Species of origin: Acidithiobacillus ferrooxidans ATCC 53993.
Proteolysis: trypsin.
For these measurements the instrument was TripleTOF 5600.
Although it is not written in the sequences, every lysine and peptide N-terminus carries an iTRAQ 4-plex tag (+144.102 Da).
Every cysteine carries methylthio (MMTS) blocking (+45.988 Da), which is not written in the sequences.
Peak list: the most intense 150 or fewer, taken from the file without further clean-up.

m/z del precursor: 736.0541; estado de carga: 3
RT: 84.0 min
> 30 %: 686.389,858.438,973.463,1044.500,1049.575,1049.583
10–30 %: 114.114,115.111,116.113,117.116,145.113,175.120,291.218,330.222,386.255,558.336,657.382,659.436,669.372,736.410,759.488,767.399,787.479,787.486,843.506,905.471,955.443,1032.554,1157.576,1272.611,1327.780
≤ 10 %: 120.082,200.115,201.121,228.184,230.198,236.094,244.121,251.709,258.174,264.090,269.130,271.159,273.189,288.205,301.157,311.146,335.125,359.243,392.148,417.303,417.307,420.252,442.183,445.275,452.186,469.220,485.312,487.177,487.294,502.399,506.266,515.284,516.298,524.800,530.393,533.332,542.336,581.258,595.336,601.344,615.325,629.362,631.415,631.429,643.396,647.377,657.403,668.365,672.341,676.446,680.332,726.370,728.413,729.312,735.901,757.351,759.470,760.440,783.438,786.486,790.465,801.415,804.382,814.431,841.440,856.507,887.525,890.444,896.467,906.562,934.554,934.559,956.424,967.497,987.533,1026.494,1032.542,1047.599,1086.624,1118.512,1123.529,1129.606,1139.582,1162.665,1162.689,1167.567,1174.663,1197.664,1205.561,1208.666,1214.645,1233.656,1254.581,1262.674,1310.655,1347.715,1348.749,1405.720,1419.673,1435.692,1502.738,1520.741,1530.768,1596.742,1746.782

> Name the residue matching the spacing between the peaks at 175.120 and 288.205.
Observed difference: 113.085. Matching residue: leucine or isoleucine (L/I). Residue mass: 113.084.

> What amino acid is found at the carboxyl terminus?
It is arginine (R).

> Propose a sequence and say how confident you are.
- KLEQFDIADGDQAQAIR, very strong

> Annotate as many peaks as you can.
| m/z | ion |
|---|---|
| 175.12 | y1 |
| 288.21 | y2 |
| 359.24 | y3 |
| 487.29 | y4 |
| 558.34 | y5 |
| 686.39 | y6 |
| 801.42 | y7 |
| 858.44 | y8 |
| 973.46 | y9 |
| 1044.50 | y10 |
| 1157.58 | y11 |
| 1272.61 | y12 |
| 1419.67 | y13 |
| 417.31 | b1 |
| 530.39 | b2 |
| 659.44 | b3 |
| 330.22 | b3++ |
| 787.49 | b4 |
| 934.56 | b5 |
| 1049.58 | b6 |
| 1162.67 | b7 |
| 1348.75 | b9 |
| 271.16 | y5-NH3++ |
| 669.37 | y6-NH3 |
| 955.44 | y9-H2O |
| 956.42 | y9-NH3 |
| 1026.49 | y10-H2O |
| 1139.58 | y11-H2O |
| 1254.58 | y12-H2O |
| 1032.55 | b6-NH3 |
| 516.30 | b6-H2O++ |
| 1502.74 | b11-H2O |
| 502.40 | a2 |
| 631.43 | a3 |
| 759.49 | a4 |
| 906.56 | a5 |
| 120.08 | F immonium |
| 114.11 | reporter ion |
| 115.11 | reporter ion |
| 116.11 | reporter ion |
| 117.12 | reporter ion |